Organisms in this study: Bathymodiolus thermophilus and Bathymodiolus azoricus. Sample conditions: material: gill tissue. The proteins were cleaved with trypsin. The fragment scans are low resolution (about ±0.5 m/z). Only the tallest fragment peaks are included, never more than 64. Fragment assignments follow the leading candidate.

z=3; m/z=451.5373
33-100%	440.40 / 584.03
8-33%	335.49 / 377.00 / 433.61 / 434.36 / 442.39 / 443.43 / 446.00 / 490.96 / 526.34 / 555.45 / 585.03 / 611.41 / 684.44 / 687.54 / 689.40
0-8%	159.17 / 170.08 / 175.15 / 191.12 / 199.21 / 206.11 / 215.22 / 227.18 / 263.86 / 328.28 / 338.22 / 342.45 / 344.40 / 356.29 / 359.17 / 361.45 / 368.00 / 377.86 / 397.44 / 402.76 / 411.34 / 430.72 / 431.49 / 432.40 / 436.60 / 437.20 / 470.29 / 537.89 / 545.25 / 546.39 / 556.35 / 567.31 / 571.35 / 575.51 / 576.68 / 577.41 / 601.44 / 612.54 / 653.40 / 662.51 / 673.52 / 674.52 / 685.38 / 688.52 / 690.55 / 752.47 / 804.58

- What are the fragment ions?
  175.15 y1, 377.00 y6²⁺, 411.34 y3, 433.61 y7²⁺, 490.96 y8²⁺, 526.34 y4, 555.45 y9²⁺, 584.03 y10²⁺, 752.47 y6

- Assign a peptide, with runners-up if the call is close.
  {"WGENNPEDHVR": "99%"}

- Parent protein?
  AprA (aprA, A8JZM3, Bathymodiolus thermophilus), residues 67 to 77; number of other genes with the same peptide: 1.